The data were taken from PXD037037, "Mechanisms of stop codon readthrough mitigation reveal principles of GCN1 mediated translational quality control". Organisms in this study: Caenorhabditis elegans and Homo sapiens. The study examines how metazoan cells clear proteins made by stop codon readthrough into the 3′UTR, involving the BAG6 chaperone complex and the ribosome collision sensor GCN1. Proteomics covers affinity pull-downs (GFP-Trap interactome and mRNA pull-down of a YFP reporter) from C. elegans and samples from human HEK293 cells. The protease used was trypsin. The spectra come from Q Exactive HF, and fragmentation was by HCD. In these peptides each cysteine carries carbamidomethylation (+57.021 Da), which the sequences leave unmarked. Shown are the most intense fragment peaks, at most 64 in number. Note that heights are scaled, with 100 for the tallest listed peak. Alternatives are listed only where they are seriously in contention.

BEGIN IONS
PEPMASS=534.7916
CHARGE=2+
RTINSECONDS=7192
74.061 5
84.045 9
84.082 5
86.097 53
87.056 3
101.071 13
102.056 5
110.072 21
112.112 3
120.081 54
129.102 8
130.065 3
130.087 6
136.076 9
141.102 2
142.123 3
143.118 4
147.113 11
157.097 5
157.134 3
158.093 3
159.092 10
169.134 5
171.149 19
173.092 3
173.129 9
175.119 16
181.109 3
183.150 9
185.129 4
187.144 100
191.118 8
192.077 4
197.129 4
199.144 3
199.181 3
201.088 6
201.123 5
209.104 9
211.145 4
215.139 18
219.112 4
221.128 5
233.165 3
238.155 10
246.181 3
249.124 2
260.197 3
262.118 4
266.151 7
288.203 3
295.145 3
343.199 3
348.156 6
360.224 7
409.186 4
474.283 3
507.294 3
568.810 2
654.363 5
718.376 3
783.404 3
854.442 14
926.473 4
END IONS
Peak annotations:
* 74.061 = a(1)
* 84.045 = Imm-E-H2O
* 84.082 = Imm-K-NH3
* 86.097 = Imm-L/I
* 87.056 = Imm-N
* 102.056 = Imm-E
* 120.081 = Imm-F
* 129.102 = y(1)-H2O
* 130.087 = y(1)-NH3
* 147.113 = y(1)
* 157.134 = int IA-CO
* 173.092 = int AE-CO
* 185.129 = int IA
* 187.144 = a(2)
* 197.129 = b(2)-H2O
* 201.088 = int AE
* 215.139 = b(2)
* 246.181 = y(2)
* 262.118 = int FN
* 295.145 = int FF
* 343.199 = y(3)-NH3
* 348.156 = int AEF
* 360.224 = y(3)
* 409.186 = int FFN
* 507.294 = y(4)
* 654.363 = y(5)
* 783.404 = y(6)
* 854.442 = y(7)
Proposed peptide: TIAEFFNVK (high, 99%)
Calculated monoisotopic mass: 1067.5651 Da
Explained intensity: 61%
From protein: Transporter (snf-11, G5EF43)
Position in protein: 154-162
Organism: Caenorhabditis elegans
Observed mass: 1067.569 Da
Residues the ladder does not order: T1-I2